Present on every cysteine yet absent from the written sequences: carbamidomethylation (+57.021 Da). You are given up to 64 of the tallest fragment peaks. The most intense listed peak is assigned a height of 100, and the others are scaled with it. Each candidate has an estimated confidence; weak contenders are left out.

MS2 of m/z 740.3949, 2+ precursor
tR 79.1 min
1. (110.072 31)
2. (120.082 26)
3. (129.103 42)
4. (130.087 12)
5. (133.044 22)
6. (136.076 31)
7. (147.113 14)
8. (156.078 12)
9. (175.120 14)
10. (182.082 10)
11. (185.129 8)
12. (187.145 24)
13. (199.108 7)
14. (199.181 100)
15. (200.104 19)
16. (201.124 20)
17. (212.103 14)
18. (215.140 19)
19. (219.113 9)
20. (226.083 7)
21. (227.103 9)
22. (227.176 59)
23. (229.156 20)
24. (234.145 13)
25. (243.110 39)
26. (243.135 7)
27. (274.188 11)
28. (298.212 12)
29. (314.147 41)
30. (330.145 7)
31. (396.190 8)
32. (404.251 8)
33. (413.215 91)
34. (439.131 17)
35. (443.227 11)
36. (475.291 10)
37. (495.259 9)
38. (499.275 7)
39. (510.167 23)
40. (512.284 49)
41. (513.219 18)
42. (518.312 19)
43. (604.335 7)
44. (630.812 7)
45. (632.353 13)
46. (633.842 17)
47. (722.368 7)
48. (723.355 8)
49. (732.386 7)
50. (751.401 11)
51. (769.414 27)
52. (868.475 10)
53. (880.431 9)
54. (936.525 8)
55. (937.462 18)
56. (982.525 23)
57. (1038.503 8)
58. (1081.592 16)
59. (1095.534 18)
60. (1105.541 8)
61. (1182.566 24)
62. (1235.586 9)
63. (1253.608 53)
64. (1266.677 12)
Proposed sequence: IIASGTGEFEAGISK [confident]
Molecular formula: C65H106N16O23 | Bond coverage: 11 of 14 | Measured neutral mass: 1478.775 Da | Termini: one end was not made by the enzyme | Order not shown by the fragments: G7-E8, G12-I13
Annotated peaks:
  120.082 F immonium
  129.103 y1-H2O
  130.087 y1-NH3
  147.113 y1
  199.181 a2
  227.176 b2
  234.145 y2
  298.212 b3
  404.251 y4
  475.291 y5
  604.335 y6
  751.401 y7
  937.462 y9
  1038.503 y10
  1095.534 y11
  1182.566 y12
  1235.586 y13-H2O
  1253.608 y13

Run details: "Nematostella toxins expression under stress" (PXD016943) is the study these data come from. Organism(s): Nematostella vectensis. The sample: material: whole polyps (3 females pooled); strain: North Carolina population; treatment: control (20 °C, normal conditions). The peptides result from digestion with trypsin. Instrument: Q Exactive (fragmentation by HCD).